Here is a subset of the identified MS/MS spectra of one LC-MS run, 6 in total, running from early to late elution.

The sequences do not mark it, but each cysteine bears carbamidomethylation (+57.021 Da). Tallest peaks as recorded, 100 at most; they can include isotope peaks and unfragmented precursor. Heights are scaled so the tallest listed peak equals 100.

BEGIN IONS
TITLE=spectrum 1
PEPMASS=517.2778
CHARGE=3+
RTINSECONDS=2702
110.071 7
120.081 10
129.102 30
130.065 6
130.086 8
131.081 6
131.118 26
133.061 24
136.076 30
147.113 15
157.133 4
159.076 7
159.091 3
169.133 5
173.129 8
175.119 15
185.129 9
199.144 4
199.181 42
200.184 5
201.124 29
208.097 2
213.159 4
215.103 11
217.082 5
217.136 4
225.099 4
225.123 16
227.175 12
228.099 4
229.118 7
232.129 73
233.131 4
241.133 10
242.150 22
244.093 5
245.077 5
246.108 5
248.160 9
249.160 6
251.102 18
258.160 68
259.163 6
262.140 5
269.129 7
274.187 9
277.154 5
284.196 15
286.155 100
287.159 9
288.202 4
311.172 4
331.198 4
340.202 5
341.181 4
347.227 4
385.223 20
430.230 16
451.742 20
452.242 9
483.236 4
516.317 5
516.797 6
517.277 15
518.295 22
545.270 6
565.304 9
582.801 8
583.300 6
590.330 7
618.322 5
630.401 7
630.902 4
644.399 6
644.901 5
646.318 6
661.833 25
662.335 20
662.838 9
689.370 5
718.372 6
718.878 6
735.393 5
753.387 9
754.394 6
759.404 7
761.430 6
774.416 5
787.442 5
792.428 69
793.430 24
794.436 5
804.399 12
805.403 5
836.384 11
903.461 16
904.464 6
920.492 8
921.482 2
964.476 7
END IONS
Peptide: LLSASLKENYPADK as its M+1 isotope, 90%
Fragment matches:
m/z 147.113: y(1)
m/z 262.140: y(2)
m/z 430.230: y(4)
m/z 836.384: y(7)
m/z 964.476: y(8)
m/z 582.801: y(10)^2
m/z 618.322: y(11)^2
m/z 661.833: y(12)^2
m/z 718.372: y(13)^2
m/z 227.175: b(2)
m/z 129.102: y(1)-H2O
m/z 130.086: y(1)-NH3
m/z 199.181: a(2)
m/z 136.076: imm Y
m/z 200.184: a(2) iso1
m/z 583.300: y(10)^2 iso1
m/z 662.335: y(12)^2 iso1
m/z 662.838: y(12)^2 iso2
m/z 718.878: y(13)^2 iso1

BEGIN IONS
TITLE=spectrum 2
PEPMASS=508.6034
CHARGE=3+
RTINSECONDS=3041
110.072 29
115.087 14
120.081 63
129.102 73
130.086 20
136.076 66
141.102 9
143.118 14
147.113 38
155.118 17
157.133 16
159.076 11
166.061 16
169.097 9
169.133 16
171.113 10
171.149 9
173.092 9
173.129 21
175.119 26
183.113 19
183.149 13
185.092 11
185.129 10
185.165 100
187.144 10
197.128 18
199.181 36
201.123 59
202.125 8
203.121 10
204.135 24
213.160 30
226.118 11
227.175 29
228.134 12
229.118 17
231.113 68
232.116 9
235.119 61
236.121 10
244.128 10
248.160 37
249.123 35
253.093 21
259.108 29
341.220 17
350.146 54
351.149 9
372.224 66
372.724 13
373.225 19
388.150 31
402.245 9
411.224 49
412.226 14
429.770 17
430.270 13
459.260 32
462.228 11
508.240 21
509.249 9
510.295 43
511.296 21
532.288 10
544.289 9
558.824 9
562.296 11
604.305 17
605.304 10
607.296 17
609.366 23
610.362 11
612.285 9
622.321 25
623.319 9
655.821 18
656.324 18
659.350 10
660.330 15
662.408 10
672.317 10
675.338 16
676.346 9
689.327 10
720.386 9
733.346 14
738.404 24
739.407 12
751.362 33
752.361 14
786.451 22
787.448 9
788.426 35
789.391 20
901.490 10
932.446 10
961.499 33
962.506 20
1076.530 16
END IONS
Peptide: VLPHDPIEYSPAGK as its M+1 isotope, 99%
Fragment matches:
m/z 147.113: y(1)
m/z 204.135: y(2)
m/z 372.224: y(4)
m/z 459.260: y(5)
m/z 622.321: y(6)
m/z 751.362: y(7)
m/z 961.499: y(9)
m/z 1076.530: y(10)
m/z 607.296: y(11)^2
m/z 655.821: y(12)^2
m/z 213.160: b(2)
m/z 562.296: b(5)
m/z 659.350: b(6)
m/z 660.330: b(12)^2
m/z 129.102: y(1)-H2O
m/z 130.086: y(1)-NH3
m/z 604.305: y(6)-H2O
m/z 733.346: y(7)-H2O
m/z 544.289: b(5)-H2O
m/z 185.165: a(2)
m/z 226.118: internal PAG
m/z 350.146: internal PHD
m/z 689.327: internal PHDPIE
m/z 110.072: imm H
m/z 136.076: imm Y
m/z 351.149: internal PHD iso1
m/z 373.225: y(4) iso1
m/z 605.304: y(6)-H2O iso1
m/z 623.319: y(6) iso1
m/z 656.324: y(12)^2 iso1
m/z 752.361: y(7) iso1
m/z 962.506: y(9) iso1

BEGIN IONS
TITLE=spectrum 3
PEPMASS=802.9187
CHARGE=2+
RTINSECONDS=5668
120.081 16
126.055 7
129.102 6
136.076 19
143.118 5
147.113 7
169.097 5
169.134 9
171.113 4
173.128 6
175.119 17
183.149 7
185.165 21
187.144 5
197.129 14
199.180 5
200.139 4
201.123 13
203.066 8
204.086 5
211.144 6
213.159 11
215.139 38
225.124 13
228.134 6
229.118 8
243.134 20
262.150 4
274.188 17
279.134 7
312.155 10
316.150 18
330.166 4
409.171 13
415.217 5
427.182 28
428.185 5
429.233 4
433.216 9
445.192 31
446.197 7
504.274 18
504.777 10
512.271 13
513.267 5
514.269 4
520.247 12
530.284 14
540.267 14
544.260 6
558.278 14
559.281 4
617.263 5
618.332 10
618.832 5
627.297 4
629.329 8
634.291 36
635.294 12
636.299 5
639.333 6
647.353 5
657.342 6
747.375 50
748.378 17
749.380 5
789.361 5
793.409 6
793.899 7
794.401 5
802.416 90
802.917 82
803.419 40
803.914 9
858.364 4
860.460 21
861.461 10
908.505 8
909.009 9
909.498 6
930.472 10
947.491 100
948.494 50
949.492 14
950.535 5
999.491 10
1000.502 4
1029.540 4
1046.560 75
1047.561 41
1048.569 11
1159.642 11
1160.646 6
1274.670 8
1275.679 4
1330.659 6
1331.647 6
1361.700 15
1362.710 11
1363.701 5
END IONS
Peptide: ELSDIVSLLNSGNSR as its M+1 isotope, 99%
Fragment matches:
m/z 175.119: y(1)
m/z 262.150: y(2)
m/z 433.216: y(4)
m/z 520.247: y(5)
m/z 634.291: y(6)
m/z 747.375: y(7)
m/z 860.460: y(8)
m/z 947.491: y(9)
m/z 1046.560: y(10)
m/z 1159.642: y(11)
m/z 1274.670: y(12)
m/z 1361.700: y(13)
m/z 243.134: b(2)
m/z 330.166: b(3)
m/z 445.192: b(4)
m/z 558.278: b(5)
m/z 657.342: b(6)
m/z 617.263: y(6)-NH3
m/z 930.472: y(9)-NH3
m/z 1029.540: y(10)-NH3
m/z 629.329: y(12)-NH3^2
m/z 225.124: b(2)-H2O
m/z 312.155: b(3)-H2O
m/z 427.182: b(4)-H2O
m/z 540.267: b(5)-H2O
m/z 639.333: b(6)-H2O
m/z 215.139: a(2)
m/z 530.284: a(5)
m/z 793.409: parent-H2O^2
m/z 793.899: parent-NH3^2
m/z 802.416: parent^2
m/z 173.128: internal LS-CO
m/z 185.165: internal IV-CO
m/z 200.139: internal LN-CO
m/z 201.123: internal LS
m/z 203.066: internal SD
m/z 213.159: internal IV
m/z 228.134: internal LN
m/z 229.118: internal DI
m/z 316.150: internal LSD
m/z 415.217: internal SDIV
m/z 429.233: internal LSDI
m/z 428.185: b(4)-H2O iso1
m/z 446.197: b(4) iso1
m/z 559.281: b(5) iso1
m/z 635.294: y(6) iso1
m/z 636.299: y(6) iso2
m/z 748.378: y(7) iso1
m/z 749.380: y(7) iso2
m/z 794.401: parent-NH3^2 iso1
m/z 802.917: parent^2 iso1
m/z 803.419: parent^2 iso2
m/z 803.914: parent^2 iso3
m/z 861.461: y(8) iso1
m/z 948.494: y(9) iso1
m/z 949.492: y(9) iso2
m/z 1047.561: y(10) iso1
m/z 1048.569: y(10) iso2
m/z 1160.646: y(11) iso1
m/z 1275.679: y(12) iso1
m/z 1362.710: y(13) iso1

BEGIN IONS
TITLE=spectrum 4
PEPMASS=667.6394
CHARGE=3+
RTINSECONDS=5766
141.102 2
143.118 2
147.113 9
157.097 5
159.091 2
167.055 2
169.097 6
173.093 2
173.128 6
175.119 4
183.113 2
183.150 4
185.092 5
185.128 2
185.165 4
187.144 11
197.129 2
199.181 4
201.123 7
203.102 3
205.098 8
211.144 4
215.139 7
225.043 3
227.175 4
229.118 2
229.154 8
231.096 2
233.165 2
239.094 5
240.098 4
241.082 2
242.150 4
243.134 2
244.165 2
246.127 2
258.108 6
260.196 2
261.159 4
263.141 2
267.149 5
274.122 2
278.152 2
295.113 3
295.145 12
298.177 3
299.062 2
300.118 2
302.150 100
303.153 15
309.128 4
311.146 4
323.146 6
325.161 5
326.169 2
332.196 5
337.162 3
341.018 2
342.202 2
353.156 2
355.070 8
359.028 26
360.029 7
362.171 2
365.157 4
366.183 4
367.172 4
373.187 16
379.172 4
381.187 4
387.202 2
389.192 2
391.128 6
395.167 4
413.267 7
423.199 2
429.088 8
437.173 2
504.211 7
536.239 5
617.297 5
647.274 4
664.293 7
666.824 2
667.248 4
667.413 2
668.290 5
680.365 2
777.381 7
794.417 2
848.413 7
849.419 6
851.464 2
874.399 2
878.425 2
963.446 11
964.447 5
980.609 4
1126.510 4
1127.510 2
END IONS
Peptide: TECLLQEYDALQEEMK as its M+1 isotope, 99%
Fragment matches:
m/z 147.113: y(1)
m/z 278.152: y(2)
m/z 536.239: y(4)
m/z 664.293: y(5)
m/z 777.381: y(6)
m/z 389.192: y(6)^2
m/z 848.413: y(7)
m/z 963.446: y(8)
m/z 1126.510: y(9)
m/z 231.096: b(2)
m/z 391.128: b(3)
m/z 504.211: b(4)
m/z 617.297: b(5)
m/z 874.399: b(7)
m/z 647.274: y(5)-NH3
m/z 203.102: a(2)
m/z 849.419: y(7) iso1
m/z 964.447: y(8) iso1
m/z 1127.510: y(9) iso1

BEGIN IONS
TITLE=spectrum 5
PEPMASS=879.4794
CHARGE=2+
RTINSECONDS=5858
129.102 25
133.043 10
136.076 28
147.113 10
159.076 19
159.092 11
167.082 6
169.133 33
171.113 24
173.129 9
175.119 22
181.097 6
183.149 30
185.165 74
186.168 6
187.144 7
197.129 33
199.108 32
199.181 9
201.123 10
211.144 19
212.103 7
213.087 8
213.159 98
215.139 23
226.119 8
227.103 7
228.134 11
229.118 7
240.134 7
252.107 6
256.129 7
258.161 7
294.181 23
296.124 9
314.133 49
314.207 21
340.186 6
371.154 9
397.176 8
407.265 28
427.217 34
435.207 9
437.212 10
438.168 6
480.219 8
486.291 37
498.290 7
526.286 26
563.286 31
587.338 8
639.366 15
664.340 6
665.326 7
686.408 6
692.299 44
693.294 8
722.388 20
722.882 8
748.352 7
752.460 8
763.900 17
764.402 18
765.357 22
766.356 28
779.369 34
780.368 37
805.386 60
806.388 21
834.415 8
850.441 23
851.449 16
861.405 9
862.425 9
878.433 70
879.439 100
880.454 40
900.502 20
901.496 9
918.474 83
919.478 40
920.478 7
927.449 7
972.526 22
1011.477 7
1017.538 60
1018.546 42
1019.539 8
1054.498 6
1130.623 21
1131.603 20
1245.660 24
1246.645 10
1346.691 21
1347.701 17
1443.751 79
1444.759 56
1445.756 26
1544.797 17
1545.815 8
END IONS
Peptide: VLTPTDIVLLQEMER as its M+1 isotope, 99%
Fragment matches:
m/z 175.119: y(1)
m/z 435.207: y(3)
m/z 692.299: y(5)
m/z 805.386: y(6)
m/z 918.474: y(7)
m/z 1017.538: y(8)
m/z 1130.623: y(9)
m/z 1245.660: y(10)
m/z 1346.691: y(11)
m/z 1443.751: y(12)
m/z 722.388: y(12)^2
m/z 1544.797: y(13)
m/z 213.159: b(2)
m/z 314.207: b(3)
m/z 763.900: y(13)-H2O^2
m/z 185.165: a(2)
m/z 296.124: internal PTD-H2O
m/z 314.133: internal PTD
m/z 427.217: internal PTDI
m/z 526.286: internal PTDIV
m/z 186.168: a(2) iso1
m/z 764.402: y(13)-H2O^2 iso1
m/z 806.388: y(6) iso1
m/z 919.478: y(7) iso1
m/z 920.478: y(7) iso2
m/z 1018.546: y(8) iso1
m/z 1347.701: y(11) iso1
m/z 1444.759: y(12) iso1
m/z 1445.756: y(12) iso2

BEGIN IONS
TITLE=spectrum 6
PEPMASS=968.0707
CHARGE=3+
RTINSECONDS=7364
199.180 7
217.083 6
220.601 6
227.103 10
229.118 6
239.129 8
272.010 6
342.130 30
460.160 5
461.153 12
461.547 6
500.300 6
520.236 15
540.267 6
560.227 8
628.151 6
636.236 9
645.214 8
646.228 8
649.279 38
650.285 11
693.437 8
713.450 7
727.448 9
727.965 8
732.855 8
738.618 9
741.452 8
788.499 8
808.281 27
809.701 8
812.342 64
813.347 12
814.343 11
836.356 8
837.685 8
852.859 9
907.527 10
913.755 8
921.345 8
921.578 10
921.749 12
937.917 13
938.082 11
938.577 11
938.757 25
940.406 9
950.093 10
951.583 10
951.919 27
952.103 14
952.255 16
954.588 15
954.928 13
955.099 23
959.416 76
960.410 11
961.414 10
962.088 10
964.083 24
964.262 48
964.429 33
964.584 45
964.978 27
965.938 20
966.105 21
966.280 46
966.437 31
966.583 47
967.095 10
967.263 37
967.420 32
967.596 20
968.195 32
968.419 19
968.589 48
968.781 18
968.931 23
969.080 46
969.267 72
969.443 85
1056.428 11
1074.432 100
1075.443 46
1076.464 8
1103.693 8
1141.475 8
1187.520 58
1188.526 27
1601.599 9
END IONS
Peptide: GDPEDMYSFVSEEDLLDFYEETDR as its M+1 isotope, 90%
Fragment matches:
m/z 520.236: y(4)
m/z 649.279: y(5)
m/z 812.342: y(6)
m/z 959.416: y(7)
m/z 1074.432: y(8)
m/z 1187.520: y(9)
m/z 645.214: b(6)
m/z 808.281: b(7)
m/z 1601.599: b(14)
m/z 1056.428: y(8)-H2O
m/z 342.130: internal DPE
m/z 461.153: internal SEED
m/z 636.236: internal PEDMY
m/z 650.285: y(5) iso1
m/z 813.347: y(6) iso1
m/z 814.343: y(6) iso2
m/z 1075.443: y(8) iso1
m/z 1188.526: y(9) iso1

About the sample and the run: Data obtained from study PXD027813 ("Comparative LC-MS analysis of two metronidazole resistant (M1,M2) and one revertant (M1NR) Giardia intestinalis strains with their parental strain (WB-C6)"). Origin (species): Giardia lamblia ATCC 50803. Proteomic comparison of two UV-mutagenesis-derived, in vitro selected metronidazole-resistant Giardia intestinalis lines (M1, M2) and a spontaneous sensitive revertant (M1NR) with their parental line WB-C6, to find changes underlying metronidazole resistance. Four replicates per line were grown without metronidazole; M1 was also grown with 20 µM metronidazole. Recorded for this sample: material: trophozoite cells; medium: TYI-S-33; strain: WB-C6; genotype: parental, metronidazole sensitive. For digestion, trypsin was used. The instrument in this experiment was Q Exactive Plus; ions were fragmented by HCD.